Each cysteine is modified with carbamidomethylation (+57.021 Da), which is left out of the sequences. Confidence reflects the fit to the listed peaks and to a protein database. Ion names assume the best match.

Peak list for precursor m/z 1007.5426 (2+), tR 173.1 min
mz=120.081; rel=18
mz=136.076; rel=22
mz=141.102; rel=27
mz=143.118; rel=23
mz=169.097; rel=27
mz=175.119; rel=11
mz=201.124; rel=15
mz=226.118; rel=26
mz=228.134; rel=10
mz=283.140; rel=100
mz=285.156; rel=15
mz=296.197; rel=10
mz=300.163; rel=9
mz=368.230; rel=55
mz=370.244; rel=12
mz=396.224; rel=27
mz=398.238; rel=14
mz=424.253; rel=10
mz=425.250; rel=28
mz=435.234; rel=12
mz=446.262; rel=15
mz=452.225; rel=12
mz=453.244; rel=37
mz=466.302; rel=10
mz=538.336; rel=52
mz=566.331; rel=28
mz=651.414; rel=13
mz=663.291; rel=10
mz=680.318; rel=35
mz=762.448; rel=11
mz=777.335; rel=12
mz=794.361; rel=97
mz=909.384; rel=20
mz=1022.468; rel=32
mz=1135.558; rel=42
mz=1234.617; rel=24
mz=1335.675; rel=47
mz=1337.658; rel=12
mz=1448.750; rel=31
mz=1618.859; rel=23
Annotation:
175.119: y1 +R
452.225: y4 +GYG
680.318: y6 +PM
794.361: y7 +N
909.384: y8 +D
1022.468: y9 +L
1135.558: y10 +I
1234.617: y11 +V
1335.675: y12 +T
1448.750: y13 +L
1618.859: y15 +GL
169.097: b2 +PA
226.118: b3 +G
283.140: b4 +G
396.224: b5 +I
453.244: b6 +G
566.331: b7 +L
663.291: y6-NH3
777.335: y7-NH3
435.234: b6-H2O
762.448: b9-H2O
141.102: a2
368.230: a5
425.250: a6
538.336: a7
201.124: internal-TV
228.134: internal-GGI
285.156: internal-GGIG
136.076: imm Y
Ranking:
1. PAGGIGLLTVILDNPMGYGR, probability 99%
Molecular formula: C90H148N24O26S
Mass error: -0.5 ppm
Backbone bonds with an ion: 15 of 19
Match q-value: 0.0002
Protein: Bifunctional protein GlmU (glmU, B4F0E9)
Protein's organism: Proteus mirabilis
Observed mass: 2013.071 Da
Residues the ladder does not order: P1-A2, P15-M16, G17-G19

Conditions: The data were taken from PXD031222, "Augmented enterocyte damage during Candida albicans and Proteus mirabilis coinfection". Organisms in this study: Candida albicans and Proteus mirabilis HI4320. Pellets were bead-beaten in SDS lysis buffer; supernatants were concentrated on C4 SPE. Proteins were reduced, alkylated, acetone-precipitated and digested with trypsin/LysC. Nano-LC on a 50 cm C18 column, positive ESI, Q Exactive HF data-dependent Top15 HCD, label-free. The sample: strain: HI4320; medium: KBM cell culture medium; treatment: none (unconditioned medium); time: 5 h. Digestion: trypsin. The mass spectrometer used for acquisition was Q Exactive HF.